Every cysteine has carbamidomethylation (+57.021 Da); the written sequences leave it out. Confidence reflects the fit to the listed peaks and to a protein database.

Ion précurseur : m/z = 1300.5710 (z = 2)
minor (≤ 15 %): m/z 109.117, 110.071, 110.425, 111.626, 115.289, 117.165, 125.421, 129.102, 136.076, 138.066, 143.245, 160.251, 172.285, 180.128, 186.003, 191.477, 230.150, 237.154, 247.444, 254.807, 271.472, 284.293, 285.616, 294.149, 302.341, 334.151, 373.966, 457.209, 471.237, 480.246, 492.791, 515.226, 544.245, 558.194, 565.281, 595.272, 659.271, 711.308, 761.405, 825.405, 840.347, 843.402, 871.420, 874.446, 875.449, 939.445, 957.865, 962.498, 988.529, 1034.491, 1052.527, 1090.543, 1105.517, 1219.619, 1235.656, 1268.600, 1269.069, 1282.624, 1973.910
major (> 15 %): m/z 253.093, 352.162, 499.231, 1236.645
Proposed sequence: HDVFPDEM(ox)KTSQAYYIDSYM(ox)K, probability 0.90
Matched intensity: 38%
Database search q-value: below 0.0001
Measured neutral mass: 2599.127 Da
Order not fixed by the main ion series: H1-D2, P5-D6, M8-I16, M20-K21
Peak assignments:
y2	294.149
y3	457.209
y4	544.245
y5	659.271
b2	253.093
b3	352.162
b4	499.231
b6	711.308
b7	840.347
y1-H2O	129.102
y2-CH4SO	230.150
y4-CH4SO	480.246
y5-CH4SO	595.272
y7-CH4SO	871.420
y9-CH4SO	1105.517
b3-H2O	334.151
a4	471.237
Imm-H	110.071
Imm-Y	136.076

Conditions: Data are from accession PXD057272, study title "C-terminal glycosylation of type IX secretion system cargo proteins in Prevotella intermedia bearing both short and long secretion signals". The specimen is from Prevotella intermedia ATCC 25611 = DSM 20706. Recorded for this sample: strain: ATCC 25611; medium: brain-heart infusion and tryptic soy broth with hemin, vitamin K and cysteine; time: 24 h growth. Digested with trypsin. Spectra from Orbitrap Fusion Lumos.